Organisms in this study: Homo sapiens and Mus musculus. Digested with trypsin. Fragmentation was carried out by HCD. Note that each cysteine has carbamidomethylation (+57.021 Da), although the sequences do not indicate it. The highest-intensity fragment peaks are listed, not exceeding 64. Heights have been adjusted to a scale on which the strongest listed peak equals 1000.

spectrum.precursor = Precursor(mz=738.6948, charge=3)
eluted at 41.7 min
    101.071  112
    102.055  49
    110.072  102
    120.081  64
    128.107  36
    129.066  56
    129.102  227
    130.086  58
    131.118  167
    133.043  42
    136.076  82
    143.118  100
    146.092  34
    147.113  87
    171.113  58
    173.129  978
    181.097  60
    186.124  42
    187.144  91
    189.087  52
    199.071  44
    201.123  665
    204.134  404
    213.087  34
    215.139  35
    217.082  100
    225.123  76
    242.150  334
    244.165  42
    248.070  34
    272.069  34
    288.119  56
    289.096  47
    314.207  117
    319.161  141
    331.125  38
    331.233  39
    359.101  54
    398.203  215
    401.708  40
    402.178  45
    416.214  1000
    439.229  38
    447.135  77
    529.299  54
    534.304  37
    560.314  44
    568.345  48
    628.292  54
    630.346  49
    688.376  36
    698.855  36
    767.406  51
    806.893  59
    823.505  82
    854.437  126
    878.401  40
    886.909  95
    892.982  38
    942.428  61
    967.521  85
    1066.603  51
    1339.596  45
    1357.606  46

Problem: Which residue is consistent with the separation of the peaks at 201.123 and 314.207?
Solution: The separation is 113.084, consistent with leucine or isoleucine (L/I) at residue mass 113.084.

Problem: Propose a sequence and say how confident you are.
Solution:
  SILQCSENSEVISHTIPN[+0.9840]GK (99%)

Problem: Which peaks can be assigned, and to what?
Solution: 101.071 = Q immonium | 102.055 = E immonium | 110.072 = H immonium | 129.102 = y1-H2O | 130.086 = y1-NH3 | 133.043 = C(cam) immonium | 147.113 = y1 | 173.129 = a2 | 186.124 = y2-H2O | 187.144 = int TI-CO | 189.087 = int SE-CO | 199.071 = int SE-H2O | 201.123 = b2 | 204.134 = y2 | 213.087 = int PN[+0.9840] | 215.139 = int TI | 217.082 = int SE | 242.150 = int LQ | 248.070 = int CS | 289.096 = int QC | 314.207 = b3 | 319.161 = y3 | 331.125 = int SEN | 398.203 = y4-H2O | 402.178 = int LQC | 416.214 = y4 | 439.229 = int ISHT | 529.299 = y5 | 630.346 = y6 | 698.855 = y13++ | 767.406 = y7 | 806.893 = y15++ | 854.437 = y8 | 878.401 = y16-NH3++ | 886.909 = y16++ | 942.428 = y17-NH3++ | 967.521 = y9

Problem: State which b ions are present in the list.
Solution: b2 and b3.

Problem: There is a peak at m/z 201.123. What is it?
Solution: Ion b2 is the peak at m/z 201.123: the first 2 residues (SI), charge 1+.

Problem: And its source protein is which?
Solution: Sodium/myo-inositol cotransporter (Slc5a3, Q9JKZ2, Mus musculus), residues 571 to 590.

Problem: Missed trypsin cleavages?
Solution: No.